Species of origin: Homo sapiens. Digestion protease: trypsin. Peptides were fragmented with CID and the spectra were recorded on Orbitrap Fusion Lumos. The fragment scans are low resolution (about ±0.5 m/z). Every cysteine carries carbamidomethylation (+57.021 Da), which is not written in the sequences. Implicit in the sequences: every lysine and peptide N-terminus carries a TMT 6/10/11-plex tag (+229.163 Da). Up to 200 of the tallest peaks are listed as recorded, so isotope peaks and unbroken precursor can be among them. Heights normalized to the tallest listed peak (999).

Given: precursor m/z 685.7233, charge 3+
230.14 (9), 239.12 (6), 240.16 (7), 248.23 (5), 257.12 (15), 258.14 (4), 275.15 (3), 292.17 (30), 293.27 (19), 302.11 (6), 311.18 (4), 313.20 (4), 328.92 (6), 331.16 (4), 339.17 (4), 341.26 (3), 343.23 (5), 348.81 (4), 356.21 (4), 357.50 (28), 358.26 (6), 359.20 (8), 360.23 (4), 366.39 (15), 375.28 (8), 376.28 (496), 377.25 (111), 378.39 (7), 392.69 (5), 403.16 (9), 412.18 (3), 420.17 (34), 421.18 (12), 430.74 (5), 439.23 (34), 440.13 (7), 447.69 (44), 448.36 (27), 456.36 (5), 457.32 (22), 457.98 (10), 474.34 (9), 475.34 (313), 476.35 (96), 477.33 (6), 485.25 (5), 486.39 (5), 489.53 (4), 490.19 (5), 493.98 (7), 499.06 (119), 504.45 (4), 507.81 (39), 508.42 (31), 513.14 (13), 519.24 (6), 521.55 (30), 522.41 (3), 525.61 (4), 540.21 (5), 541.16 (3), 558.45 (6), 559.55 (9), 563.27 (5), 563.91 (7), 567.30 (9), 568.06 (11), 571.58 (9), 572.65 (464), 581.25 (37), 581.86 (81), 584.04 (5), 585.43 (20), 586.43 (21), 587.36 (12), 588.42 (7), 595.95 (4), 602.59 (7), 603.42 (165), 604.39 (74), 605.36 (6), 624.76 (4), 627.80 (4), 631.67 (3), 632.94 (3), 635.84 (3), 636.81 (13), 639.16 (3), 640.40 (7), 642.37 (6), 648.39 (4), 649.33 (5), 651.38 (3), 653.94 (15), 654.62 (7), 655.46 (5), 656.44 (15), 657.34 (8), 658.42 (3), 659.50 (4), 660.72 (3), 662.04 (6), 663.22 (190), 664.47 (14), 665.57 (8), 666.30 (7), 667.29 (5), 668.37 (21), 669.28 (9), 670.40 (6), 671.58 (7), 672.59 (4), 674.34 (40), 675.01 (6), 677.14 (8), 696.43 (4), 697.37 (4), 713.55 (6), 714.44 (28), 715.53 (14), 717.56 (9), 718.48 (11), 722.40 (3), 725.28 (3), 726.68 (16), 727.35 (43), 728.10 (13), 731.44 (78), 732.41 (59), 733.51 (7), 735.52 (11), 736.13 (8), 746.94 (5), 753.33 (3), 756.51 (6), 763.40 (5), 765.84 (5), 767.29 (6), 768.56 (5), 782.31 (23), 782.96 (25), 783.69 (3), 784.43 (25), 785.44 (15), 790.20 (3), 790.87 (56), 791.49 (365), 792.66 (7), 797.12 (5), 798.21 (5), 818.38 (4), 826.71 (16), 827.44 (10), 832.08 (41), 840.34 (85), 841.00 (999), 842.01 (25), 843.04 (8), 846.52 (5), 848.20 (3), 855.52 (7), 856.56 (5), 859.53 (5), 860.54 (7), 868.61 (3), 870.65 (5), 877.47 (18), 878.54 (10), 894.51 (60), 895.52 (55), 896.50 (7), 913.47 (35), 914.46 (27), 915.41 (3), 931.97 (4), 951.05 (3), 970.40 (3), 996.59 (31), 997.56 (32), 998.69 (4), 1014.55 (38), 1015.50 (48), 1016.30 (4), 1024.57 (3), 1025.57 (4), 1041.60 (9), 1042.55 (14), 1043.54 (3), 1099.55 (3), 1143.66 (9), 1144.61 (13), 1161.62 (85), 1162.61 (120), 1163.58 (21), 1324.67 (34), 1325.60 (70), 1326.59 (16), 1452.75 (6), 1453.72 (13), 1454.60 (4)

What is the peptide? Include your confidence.
ILEAQETFYQQVK (confidence 0.99)

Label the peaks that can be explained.
376.28: y_1; 572.65: b_8-H2O^2; 475.34: y_2; 663.22: b_9^2; 603.42: y_3; 499.06: b_7-H2O^2; 377.25: y_1 iso1; 476.35: y_2 iso1; 840.34: b_12^2; 1161.62: b_8; 731.44: y_4; 604.39: y_3 iso1; 894.51: y_5; 790.87: b_11^2; 507.81: b_7^2; 1014.55: b_7; 581.25: b_8^2; 913.47: b_6; 1324.67: b_9; 997.56: b_7-NH3; 996.59: b_7-H2O; 521.55: y_6^2; 714.44: y_4-NH3; 784.43: b_5; 586.43: y_3-NH3; 785.44: b_5 iso1; 715.53: y_4-NH3 iso1; 998.69: b_7-NH3 iso1

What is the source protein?
TERF1-interacting nuclear factor 2 (TINF2, Q9BSI4), residues 107 to 119.

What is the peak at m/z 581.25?
m/z 581.25 is b_8^2: the first 8 residues (ILEAQETF), charge 2+.

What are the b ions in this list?
b5, b6, b7, b8, b9, b11 and b12.

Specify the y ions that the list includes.
y1, y2, y3, y4, y5 and y6.